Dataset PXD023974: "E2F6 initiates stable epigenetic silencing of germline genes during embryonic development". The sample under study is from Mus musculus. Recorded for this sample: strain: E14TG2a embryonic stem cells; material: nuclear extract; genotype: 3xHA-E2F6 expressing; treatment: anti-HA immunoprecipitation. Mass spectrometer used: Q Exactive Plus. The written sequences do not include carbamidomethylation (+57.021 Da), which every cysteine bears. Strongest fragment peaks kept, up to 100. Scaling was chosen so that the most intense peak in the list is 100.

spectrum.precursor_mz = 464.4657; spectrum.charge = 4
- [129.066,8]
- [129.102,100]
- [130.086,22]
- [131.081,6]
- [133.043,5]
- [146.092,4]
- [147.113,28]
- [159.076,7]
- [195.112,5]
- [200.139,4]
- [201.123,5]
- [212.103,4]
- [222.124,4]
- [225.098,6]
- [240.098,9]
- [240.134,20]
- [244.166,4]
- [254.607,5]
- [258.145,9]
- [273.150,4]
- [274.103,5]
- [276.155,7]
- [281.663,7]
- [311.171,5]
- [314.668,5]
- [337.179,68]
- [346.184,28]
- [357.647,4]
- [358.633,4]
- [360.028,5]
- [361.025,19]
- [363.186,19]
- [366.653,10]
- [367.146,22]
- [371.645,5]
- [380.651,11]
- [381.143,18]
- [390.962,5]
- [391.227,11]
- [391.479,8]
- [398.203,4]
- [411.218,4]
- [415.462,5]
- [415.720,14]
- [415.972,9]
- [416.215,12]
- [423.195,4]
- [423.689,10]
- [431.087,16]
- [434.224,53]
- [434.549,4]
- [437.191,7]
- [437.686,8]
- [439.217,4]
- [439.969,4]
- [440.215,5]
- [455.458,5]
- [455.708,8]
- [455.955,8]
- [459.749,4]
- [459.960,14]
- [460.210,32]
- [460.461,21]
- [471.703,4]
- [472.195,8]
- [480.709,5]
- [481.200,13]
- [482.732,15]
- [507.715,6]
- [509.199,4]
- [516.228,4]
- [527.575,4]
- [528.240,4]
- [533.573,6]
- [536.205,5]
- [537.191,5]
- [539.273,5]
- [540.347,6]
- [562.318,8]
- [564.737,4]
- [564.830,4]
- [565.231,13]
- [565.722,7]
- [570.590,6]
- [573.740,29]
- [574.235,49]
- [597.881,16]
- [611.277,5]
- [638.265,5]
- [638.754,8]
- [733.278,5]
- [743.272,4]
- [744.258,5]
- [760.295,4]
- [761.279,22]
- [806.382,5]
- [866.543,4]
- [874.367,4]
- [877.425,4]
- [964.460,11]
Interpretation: QQCHSHISADEKASEK [almost certain]
PTMs: only the fixed ones | Molecular formula: C74H119N25O29S | Monoisotopic mass: 1853.8326 Da | Mass error: +0.6 ppm | Bonds covered: 12 of 15 | Source protein: MAX gene-associated protein (Mga, A2AWL7) | Protein positions: 2318-2333 | Neutral mass: 1853.834 Da | Order taken from the database: C3-H4, S5-H6
Ion assignments:
* 129.102 = y1-H2O
* 130.086 = y1-NH3
* 131.081 = int SA-CO
* 133.043 = immonium C(cam)
* 147.113 = y1
* 159.076 = int SA
* 200.139 = int KA
* 201.123 = int IS
* 225.098 = int HS
* 240.098 = b2-NH3
* 258.145 = y2-H2O
* 273.150 = y5-NH3 2+
* 274.103 = int SAD
* 276.155 = y2
* 281.663 = y5 2+
* 337.179 = y6-H2O 2+
* 346.184 = y6 2+
* 363.186 = y3
* 380.651 = b6-H2O 2+
* 381.143 = b6-NH3 2+
* 416.215 = y4-H2O
* 434.224 = y4
* 434.549 = y12 3+
* 437.191 = b7-H2O 2+
* 437.686 = b7-NH3 2+
* 439.217 = y8 2+
* 459.960 = precursor-H2O 4+
* 460.210 = precursor-NH3 4+
* 460.461 = precursor-NH3 4+ isotope
* 480.709 = b8-H2O 2+
* 481.200 = b8-NH3 2+
* 482.732 = y9 2+
* 516.228 = b9-H2O 2+
* 533.573 = y14 3+
* 536.205 = b4-H2O
* 537.191 = b4-NH3
* 539.273 = y10 2+
* 562.318 = y5
* 573.740 = b10-H2O 2+
* 574.235 = b10-NH3 2+
* 638.265 = b11-H2O 2+
* 638.754 = b11-NH3 2+
* 760.295 = b6-H2O
* 761.279 = b6-NH3
* 806.382 = y7
* 874.367 = b7-NH3
* 877.425 = y8
* 964.460 = y9